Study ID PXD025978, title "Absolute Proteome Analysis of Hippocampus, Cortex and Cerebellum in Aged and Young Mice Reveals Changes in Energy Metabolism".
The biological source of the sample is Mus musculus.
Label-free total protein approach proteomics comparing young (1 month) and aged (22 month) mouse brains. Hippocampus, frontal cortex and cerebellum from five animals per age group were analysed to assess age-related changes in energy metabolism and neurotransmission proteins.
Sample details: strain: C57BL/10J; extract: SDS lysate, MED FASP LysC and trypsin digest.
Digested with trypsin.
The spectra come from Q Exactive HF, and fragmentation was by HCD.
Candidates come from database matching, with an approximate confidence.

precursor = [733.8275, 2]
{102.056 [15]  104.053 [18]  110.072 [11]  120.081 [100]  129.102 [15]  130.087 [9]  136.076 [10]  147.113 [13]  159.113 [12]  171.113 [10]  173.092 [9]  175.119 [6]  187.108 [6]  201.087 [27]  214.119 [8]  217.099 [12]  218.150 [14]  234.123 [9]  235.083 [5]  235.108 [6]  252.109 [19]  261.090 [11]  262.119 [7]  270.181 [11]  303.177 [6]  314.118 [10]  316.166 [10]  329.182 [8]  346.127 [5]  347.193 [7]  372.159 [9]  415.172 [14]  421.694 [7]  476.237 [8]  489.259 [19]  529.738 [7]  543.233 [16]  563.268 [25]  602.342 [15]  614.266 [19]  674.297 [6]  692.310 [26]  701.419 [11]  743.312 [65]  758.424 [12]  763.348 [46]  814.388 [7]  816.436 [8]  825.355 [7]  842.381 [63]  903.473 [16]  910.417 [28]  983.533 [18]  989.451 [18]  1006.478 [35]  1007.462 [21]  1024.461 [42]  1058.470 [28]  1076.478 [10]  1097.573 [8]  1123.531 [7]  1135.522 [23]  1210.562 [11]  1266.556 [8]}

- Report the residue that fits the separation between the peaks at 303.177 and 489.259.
  A gap of 186.082 fits tryptophan (W), residue mass 186.079.

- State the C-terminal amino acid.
  R, that is, arginine.

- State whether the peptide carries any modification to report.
  Negative.

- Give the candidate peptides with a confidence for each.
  {"EAMECSDVIWQR": "99%"}

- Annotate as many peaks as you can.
  a1+ (102.056), immonium M (104.053), a2+ (173.092), y1+ (175.119), b2+ (201.087), y2+ (303.177), b3-H2O+ (314.118), y3+ (489.259), y4+ (602.342), y6+ (816.436), y7+ (903.473), y8-NH3+ (989.451), y8+ (1006.478), y9+ (1135.522), y10+ (1266.556)
Probable second peptide in the scan: NHYQAEVFSVNFAESEEAK, charge 3, m/z 733.67; its peaks: y1+ (147.113), y2+ (218.150), b2+ (252.109), y3+ (347.193), b3+ (415.172), y4+ (476.237), b4+ (543.233), y5+ (563.268), b5+ (614.266), y6+ (692.310), b6+ (743.312), y7+ (763.348), b7+ (842.381), y8+ (910.417), y9+ (1024.461), b9+ (1076.478), y10+ (1123.531), y11+ (1210.562)